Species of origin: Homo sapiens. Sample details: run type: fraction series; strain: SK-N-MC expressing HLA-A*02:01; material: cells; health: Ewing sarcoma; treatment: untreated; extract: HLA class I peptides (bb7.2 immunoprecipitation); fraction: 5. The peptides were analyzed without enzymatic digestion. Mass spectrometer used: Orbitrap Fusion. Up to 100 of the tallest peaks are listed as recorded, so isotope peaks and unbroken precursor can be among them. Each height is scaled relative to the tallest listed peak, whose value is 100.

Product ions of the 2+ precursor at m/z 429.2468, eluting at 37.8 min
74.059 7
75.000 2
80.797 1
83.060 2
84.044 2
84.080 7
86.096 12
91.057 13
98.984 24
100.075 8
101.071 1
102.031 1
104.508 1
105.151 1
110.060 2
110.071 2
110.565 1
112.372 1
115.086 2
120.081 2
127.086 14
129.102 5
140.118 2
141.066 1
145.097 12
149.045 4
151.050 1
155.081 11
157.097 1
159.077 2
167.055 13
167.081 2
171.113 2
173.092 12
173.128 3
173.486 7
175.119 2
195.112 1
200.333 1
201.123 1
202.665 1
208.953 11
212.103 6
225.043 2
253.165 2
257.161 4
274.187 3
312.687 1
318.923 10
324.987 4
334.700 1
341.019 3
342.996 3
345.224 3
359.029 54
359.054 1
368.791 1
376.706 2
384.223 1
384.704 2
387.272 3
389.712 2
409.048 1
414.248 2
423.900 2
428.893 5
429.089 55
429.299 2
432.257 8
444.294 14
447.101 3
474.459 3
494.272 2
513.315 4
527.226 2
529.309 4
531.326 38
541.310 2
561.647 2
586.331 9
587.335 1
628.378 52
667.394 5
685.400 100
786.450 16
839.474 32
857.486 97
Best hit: ATGPSGLRV
Chance of being right: 99%
Other candidates: none
PTMs: none; Calculated mass: 856.4767 Da; Precursor error: +2.8 ppm; Share of listed intensity explained: 53%; Protein: Solute carrier family 12 member 9 (SLC12A9, Q9BXP2); Location: 151-159; Neutral mass: 856.479 Da
Fragment ions:
| m/z | ion |
|---|---|
| 685.400 | y7 |
| 857.486 | precursor |
| 628.378 | y6 |
| 531.326 | y5 |
| 786.450 | y8 |
| 444.294 | y4 |
| 173.092 | b2 |
| 86.096 | imm. L/I |
| 145.097 | a2 |
| 155.081 | b2-H2O |
| 100.075 | y1-H2O |
| 74.059 | imm. T |
| 212.103 | b3-H2O |
| 667.394 | y7-H2O |
| 257.161 | y2-NH3 |
| 513.315 | y5-H2O |
| 387.272 | y3 |
| 274.187 | y2 |
| 159.077 | internal-TG |
| 414.248 | internal-SGLR |
| 171.113 | internal-GL |
| 141.066 | internal-TG-H2O |